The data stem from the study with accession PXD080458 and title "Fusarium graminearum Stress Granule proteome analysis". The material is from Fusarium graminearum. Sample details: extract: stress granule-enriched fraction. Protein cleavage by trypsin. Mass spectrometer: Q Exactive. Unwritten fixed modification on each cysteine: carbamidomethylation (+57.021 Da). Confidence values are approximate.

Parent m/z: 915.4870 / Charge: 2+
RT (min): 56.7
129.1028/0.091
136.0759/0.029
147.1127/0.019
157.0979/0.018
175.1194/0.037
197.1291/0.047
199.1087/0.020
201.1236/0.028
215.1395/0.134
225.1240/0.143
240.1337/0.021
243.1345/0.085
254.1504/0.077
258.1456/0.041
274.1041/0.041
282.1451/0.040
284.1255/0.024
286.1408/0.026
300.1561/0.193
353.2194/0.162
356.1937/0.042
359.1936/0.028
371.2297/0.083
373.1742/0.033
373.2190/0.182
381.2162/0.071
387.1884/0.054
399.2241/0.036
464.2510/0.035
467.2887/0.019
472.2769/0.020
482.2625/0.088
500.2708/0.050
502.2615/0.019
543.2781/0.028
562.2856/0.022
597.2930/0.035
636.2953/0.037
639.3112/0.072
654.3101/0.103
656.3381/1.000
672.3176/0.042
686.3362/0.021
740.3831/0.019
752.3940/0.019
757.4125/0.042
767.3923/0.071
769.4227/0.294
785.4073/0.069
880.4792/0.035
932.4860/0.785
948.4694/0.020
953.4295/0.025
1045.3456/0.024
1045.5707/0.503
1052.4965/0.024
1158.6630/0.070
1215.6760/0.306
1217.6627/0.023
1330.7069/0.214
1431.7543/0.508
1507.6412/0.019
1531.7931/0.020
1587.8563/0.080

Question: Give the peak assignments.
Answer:
175.1194 y1 +R
373.2190 y3 +PT
502.2615 y4 +E
656.3381 y6 +PG
769.4227 y7 +L
932.4860 y8 +Y
1045.5707 y9 +I
1158.6630 y10 +L
1215.6760 y11 +G
1330.7069 y12 +D
1431.7543 y13 +T
1587.8563 y15 +GV
243.1345 b2 +EL
300.1561 b3 +G
399.2241 b4 +V
500.2708 b5 +T
672.3176 b7 +DG
785.4073 b8 +L
356.1937 y3-17
639.3112 y6-17
752.3940 y7-17
225.1240 b2-18
282.1451 b3-18
381.2162 b4-18
482.2625 b5-18
597.2930 b6-18
654.3101 b7-18
767.3923 b8-18
880.4792 b9-18
215.1395 a2
371.2297 a4
472.2769 a5
757.4125 a8
129.1028 GV-28 internal
157.0979 GV internal
199.1087 PT internal
201.1236 VT internal
240.1337 GVT-18 internal
258.1456 GVT internal
274.1041 TDG internal
284.1255 PGE internal
286.1408 DGL internal
373.1742 GVTD internal
387.1884 TDGL internal
136.0759 imm Y

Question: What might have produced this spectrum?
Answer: ELGVTDGLIYLPGEPTR - 99%

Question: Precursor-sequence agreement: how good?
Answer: Since the calculated m/z is 915.4858, the error works out to +1.3 ppm.

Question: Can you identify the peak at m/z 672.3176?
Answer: Ion b7 is the peak at m/z 672.3176: the first 7 residues (ELGVTDG), charge 1+.

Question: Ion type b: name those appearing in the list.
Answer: b2, b3, b4, b5, b7 and b8.

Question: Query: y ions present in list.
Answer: y1, y3, y4, y6, y7, y8, y9, y10, y11, y12, y13 and y15.